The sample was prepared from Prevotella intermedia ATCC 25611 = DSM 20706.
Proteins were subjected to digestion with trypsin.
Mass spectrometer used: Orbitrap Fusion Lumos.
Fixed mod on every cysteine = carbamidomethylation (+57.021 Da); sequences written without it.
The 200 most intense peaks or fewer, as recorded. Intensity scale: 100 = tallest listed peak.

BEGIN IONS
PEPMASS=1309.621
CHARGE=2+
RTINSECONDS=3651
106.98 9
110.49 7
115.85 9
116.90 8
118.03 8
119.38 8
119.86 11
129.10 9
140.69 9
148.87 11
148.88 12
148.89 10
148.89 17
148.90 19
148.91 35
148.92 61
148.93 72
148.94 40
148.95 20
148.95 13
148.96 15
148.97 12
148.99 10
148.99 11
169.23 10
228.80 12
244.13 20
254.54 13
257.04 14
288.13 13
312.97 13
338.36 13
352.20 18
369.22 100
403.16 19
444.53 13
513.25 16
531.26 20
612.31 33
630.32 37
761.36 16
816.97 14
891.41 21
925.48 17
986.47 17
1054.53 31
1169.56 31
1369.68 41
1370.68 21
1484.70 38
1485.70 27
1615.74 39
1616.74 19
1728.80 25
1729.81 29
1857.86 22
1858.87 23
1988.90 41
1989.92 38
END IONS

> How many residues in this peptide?
21 residues.

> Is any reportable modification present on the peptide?
None to report.

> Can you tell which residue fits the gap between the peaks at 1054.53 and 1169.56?
The gap equals 115.03 and corresponds to aspartate (D), which has a residue mass of 115.03.

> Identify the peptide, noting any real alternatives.
WTDKVMELMDTVDEWIQEPPR
ID confidence: high, 98%

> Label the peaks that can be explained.
DK internal (244.13), b2 (288.13), y3-NH3 (352.20), y3 (369.22), b3 (403.16), b4-H2O (513.25), b4 (531.26), b5-H2O (612.31), b5 (630.32), b6 (761.36), y7 (925.48), b8-NH3 (986.47), y8 (1054.53), y9 (1169.56), y11 (1369.68), y11+i (1370.68), y12 (1484.70), y12+i (1485.70), y13 (1615.74), y13+i (1616.74), y14 (1728.80), y14+i (1729.81), y15 (1857.86), y15+i (1858.87), y16 (1988.90), y16+i (1989.92)